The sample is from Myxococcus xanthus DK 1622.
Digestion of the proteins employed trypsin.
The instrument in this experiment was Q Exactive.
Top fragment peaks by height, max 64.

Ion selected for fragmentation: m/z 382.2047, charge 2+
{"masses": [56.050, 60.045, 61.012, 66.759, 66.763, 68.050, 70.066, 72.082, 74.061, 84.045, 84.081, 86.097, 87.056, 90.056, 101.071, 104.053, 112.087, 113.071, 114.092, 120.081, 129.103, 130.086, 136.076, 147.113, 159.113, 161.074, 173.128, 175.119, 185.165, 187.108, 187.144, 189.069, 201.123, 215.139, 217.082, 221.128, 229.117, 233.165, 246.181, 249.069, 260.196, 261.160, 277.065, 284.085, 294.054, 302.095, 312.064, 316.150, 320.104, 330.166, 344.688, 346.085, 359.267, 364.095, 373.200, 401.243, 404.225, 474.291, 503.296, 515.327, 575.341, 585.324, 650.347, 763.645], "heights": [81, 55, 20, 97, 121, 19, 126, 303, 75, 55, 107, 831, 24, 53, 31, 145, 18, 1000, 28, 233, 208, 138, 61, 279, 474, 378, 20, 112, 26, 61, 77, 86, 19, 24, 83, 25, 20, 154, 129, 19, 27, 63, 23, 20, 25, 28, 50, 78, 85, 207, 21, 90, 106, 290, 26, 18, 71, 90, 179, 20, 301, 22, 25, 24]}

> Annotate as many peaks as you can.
[(72.08, "imm(V)"), (74.06, "imm(T)"), (84.08, "imm(K-NH3)"), (86.10, "imm(L/I)"), (104.05, "imm(M)"), (129.10, "y1-H2O+"), (130.09, "y1-NH3+"), (147.11, "y1+"), (161.07, "a2+"), (189.07, "b2+"), (246.18, "y2+"), (330.17, "internal TDL"), (344.69, "y6-H2O++"), (359.27, "y3+"), (373.20, "p-H2O++"), (474.29, "y4+"), (575.34, "y5+")]

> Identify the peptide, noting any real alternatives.
GMTDLVK (confidence 0.99)

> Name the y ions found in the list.
y1, y2, y3, y4 and y5.

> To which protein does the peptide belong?
TPR domain protein (MXAN_6052, Q1CZI6), residues 343 to 349.

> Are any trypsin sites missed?
Count: 0.

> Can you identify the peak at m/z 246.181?
Assignment for m/z 246.181: y2+, i.e. the last 2 residues (VK), charge 1+.